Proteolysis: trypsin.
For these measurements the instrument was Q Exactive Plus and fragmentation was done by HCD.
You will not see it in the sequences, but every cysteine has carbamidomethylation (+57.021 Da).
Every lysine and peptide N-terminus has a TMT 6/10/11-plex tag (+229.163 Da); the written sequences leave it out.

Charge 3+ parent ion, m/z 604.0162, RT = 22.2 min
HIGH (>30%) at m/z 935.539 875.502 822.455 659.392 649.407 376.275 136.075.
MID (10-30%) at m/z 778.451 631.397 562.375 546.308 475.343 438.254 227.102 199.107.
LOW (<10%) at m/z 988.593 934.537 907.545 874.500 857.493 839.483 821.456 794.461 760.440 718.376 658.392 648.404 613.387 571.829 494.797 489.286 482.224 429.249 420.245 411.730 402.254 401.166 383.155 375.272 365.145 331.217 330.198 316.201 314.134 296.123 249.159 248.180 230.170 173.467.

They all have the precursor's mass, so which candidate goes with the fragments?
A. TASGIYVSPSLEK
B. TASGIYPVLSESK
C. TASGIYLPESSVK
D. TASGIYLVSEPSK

Best fit: C

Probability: 99%
Matched peaks: 376.275 y1; 475.343 y2; 562.375 y3; 649.407 y4; 778.451 y5; 875.502 y6; 438.254 y6++; 988.593 y7; 494.797 y7++; 331.217 b1; 402.254 b2; 489.286 b3; 546.308 b4; 659.392 b5; 822.455 b6; 935.539 b7; 631.397 y4-H2O; 316.201 y4-H2O++; 760.440 y5-H2O; 857.493 y6-H2O; 429.249 y6-H2O++; 794.461 a6; 907.545 a7; 199.107 int(PE-CO); 227.102 int(PE); 296.123 int(PES-H2O); 314.134 int(PES); 401.166 int(PESS); 136.075 immonium Y; 230.170 whole tag